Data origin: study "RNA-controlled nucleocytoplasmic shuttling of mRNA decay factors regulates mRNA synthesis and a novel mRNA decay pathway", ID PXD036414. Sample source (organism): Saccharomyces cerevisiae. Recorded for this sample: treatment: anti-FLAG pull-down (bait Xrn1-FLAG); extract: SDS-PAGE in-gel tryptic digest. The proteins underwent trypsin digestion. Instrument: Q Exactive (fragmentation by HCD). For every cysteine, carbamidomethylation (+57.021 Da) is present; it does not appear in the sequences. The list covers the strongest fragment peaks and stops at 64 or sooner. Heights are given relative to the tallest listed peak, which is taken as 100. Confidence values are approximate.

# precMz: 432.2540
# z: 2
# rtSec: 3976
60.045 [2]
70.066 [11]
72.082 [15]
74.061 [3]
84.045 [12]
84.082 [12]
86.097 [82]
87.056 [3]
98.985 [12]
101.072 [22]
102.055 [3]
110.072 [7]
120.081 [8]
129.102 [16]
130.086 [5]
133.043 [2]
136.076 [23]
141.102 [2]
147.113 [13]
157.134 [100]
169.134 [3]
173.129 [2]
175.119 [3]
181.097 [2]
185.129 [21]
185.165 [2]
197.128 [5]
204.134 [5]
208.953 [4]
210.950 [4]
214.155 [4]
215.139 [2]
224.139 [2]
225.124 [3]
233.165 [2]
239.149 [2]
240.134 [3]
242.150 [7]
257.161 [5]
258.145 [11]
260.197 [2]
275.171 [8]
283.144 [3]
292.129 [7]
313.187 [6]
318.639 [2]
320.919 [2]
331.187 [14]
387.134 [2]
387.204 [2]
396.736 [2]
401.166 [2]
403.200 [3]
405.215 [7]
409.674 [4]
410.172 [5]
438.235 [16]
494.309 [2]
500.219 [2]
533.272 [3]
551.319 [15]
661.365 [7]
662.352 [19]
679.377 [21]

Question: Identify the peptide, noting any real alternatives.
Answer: AIQLYQK, 0.99

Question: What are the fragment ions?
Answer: Q-NH3 immonium 84.045, K-NH3 immonium 84.082, L/I immonium 86.097, Q immonium 101.072, y1-H2O 129.102, y1-NH3 130.086, Y immonium 136.076, y1 147.113, a2 157.134, b2 185.129, internal IQ-CO 214.155, internal IQ 242.150, y2-H2O 257.161, y2-NH3 258.145, y2 275.171, internal YQ 292.129, b3 313.187, y6++ 396.736, internal QLY 405.215, y3 438.235, internal QLYQ 533.272, y4 551.319, y5-NH3 662.352, y5 679.377